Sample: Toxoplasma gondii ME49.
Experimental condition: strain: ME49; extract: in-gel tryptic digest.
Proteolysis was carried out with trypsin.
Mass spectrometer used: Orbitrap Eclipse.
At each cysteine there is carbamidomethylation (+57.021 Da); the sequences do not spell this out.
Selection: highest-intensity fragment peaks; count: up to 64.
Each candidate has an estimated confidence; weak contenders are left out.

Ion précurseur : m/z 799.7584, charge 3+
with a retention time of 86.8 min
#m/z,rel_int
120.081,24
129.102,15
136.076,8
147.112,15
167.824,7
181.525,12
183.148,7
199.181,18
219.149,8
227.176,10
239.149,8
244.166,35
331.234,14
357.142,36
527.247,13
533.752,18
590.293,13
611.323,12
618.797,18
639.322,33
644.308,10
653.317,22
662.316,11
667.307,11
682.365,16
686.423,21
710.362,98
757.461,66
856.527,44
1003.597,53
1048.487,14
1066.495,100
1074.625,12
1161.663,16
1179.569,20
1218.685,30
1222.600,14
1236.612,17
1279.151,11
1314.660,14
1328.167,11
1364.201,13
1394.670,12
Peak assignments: 147.112 -> y1; 331.234 -> y3; 686.423 -> y6; 757.461 -> y7; 856.527 -> y8; 1003.597 -> y9; 1074.625 -> y10; 1161.663 -> y11; 1218.685 -> y12; 639.322 -> b7; 710.362 -> b8; 1066.495 -> b12; 533.752 -> b12²⁺; 1179.569 -> b13; 590.293 -> b13²⁺; 1236.612 -> b14; 618.797 -> b14²⁺; 662.316 -> b15²⁺; 1394.670 -> b16; 129.102 -> y1-H2O; 1048.487 -> b12-H2O; 653.317 -> b15-H2O²⁺; 611.323 -> a7; 682.365 -> a8; 357.142 -> PSGD internal; 527.247 -> PSGDLG internal; 120.081 -> immonium F
Possible peptides:
  RPAGGAEAPSGDLGSAFVANLQALK (confidence 99%)
Mass error: +3.6 ppm; Share of listed intensity explained: 79%; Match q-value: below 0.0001; Protein match: Sec7 domain-containing protein (TGME49_232190, A0A125YQ40); Organism: Toxoplasma gondii; Measured neutral mass: 2396.253 Da